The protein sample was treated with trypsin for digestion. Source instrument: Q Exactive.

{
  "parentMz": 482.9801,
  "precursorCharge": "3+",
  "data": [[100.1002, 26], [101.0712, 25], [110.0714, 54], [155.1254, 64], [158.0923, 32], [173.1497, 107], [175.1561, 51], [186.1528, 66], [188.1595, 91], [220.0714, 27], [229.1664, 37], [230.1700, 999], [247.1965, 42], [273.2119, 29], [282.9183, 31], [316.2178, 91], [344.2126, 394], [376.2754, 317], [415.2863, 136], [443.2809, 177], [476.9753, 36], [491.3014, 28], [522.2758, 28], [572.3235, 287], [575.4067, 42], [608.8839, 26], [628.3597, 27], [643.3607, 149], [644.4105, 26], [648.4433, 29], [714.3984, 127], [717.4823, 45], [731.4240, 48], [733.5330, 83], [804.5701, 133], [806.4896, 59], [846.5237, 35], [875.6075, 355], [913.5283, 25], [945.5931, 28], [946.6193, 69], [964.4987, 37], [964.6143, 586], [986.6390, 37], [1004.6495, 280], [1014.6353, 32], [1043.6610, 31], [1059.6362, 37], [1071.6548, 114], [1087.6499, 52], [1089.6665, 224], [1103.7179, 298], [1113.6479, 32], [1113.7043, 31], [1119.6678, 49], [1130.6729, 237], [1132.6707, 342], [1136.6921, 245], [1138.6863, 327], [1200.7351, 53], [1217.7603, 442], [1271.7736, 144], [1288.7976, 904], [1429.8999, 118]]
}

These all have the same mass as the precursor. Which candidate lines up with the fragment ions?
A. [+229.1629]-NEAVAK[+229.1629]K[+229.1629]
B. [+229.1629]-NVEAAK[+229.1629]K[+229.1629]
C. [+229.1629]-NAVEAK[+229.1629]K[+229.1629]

Which one? B, [+229.1629]-NVEAAK[+229.1629]K[+229.1629]. Match counts for b and y ions: 8 for A, 12 for B and 8 for C.

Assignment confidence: 0.99
Peaks accounted for: cleaved tag = 230.1700 | b1 = 344.2126 | y4 = 875.6075 | y1 = 376.2754 | y6 = 1103.7179 | b3 = 572.3235 | y5 = 1004.6495 | b2 = 443.2809 | b4 = 643.3607 | a2 = 415.2863 | y3 = 804.5701 | b5 = 714.3984 | b6 = 1071.6548 | a1 = 316.2178 | y2 = 733.5330 | y5-H2O = 986.6390 | precursor-H2O+++ = 476.9753 | a6 = 1043.6610